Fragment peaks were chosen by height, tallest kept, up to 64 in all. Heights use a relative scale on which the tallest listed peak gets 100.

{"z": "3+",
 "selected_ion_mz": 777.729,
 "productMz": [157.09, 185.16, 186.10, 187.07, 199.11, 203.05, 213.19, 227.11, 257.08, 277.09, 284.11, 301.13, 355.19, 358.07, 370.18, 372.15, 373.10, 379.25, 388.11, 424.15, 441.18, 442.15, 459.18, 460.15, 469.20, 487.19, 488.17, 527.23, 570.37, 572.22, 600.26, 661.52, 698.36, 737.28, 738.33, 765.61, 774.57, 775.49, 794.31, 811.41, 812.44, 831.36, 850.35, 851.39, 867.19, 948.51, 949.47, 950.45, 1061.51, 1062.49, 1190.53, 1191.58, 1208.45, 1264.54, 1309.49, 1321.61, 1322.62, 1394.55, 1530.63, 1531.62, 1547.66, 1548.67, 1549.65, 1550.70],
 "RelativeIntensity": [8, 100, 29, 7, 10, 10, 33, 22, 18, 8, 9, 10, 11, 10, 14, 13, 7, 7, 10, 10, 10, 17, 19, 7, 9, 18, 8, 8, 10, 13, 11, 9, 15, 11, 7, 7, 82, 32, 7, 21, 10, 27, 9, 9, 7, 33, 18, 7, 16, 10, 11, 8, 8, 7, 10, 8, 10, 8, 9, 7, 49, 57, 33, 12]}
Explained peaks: 185.16 [a2]; 213.19 [b2]; 284.11 [y2]; 355.19 [y3]; 441.18 [b9++ or y11+++]; 469.20 [y4]; 570.37 [y5]; 600.26 [b6]; 661.52 [y11++]; 698.36 [y6]; 765.61 [y13-H2O++]; 774.57 [y13++]; 794.31 [y7-NH3]; 811.41 [y7]; 812.44 [y7 M+1]; 831.36 [y14++]; 948.51 [y8]; 949.47 [y8 M+1]; 1061.51 [y9]; 1062.49 [y9 M+1]; 1190.53 [y10]; 1191.58 [y10 M+1]; 1321.61 [y11]; 1547.66 [y13]; 1548.67 [y13 M+1]
Possible sequences:
#1 LVSDGQALPEMEIHLQTNAEK[+8.0142]: 99%
Chemical formula: C93[13C]6H163N25[15N]2O35S; Calculated mass: 2330.1668 Da; Cleavages seen: 14 of 20; Protein's organism: Homo sapiens; Residues whose order the peaks leave open: L1-V2, S3-Q6, P9-E10, E20-K21

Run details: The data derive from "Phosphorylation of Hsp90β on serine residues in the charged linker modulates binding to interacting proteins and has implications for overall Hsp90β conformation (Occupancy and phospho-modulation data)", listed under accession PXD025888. The specimen is from Homo sapiens. Source instrument: Orbitrap Fusion. Fragment m/z values are accurate only to about 0.5.